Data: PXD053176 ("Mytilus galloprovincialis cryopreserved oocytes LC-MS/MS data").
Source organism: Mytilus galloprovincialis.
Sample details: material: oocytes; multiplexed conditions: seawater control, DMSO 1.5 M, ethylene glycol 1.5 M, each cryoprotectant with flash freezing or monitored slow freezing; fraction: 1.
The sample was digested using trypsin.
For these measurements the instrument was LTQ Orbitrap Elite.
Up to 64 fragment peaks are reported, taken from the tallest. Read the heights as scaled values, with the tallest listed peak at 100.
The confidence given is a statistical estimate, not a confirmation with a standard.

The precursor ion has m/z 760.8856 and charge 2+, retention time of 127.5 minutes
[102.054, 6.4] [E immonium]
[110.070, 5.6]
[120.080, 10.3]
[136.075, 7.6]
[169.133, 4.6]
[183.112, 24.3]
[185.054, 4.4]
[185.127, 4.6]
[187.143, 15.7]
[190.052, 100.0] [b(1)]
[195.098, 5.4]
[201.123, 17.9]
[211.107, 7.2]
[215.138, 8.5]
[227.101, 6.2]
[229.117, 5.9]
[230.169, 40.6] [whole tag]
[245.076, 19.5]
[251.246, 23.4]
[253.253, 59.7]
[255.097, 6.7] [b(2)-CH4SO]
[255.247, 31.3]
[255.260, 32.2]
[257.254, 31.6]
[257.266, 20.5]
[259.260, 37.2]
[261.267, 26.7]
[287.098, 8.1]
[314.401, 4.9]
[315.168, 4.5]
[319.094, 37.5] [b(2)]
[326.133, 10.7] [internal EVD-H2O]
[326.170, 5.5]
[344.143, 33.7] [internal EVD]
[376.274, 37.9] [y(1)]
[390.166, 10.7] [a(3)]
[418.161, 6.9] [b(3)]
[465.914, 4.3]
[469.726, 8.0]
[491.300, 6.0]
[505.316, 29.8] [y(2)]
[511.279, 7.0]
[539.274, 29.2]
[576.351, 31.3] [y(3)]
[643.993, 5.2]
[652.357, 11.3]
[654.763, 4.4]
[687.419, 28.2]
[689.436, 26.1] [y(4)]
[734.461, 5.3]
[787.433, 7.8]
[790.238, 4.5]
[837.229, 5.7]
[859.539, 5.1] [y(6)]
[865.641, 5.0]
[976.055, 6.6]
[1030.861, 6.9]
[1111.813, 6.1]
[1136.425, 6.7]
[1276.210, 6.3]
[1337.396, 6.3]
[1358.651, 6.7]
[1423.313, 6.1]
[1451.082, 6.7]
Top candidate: (+42.01)-M(+15.99)EVDEVALAEK(+229.16) (confident)
Molecular formula: C62[13C]4H110N13[15N]O24S
Calculated mass: 1519.7643 Da
Bonds covered: 8 of 10
Protein match: 40S ribosomal protein S15 (MGAL_10B062415, A0A8B6H0Q4)
Protein's organism: Mytilus galloprovincialis
Neutral mass: 1519.757 Da
Order taken from the database: D4-E5, V6-A7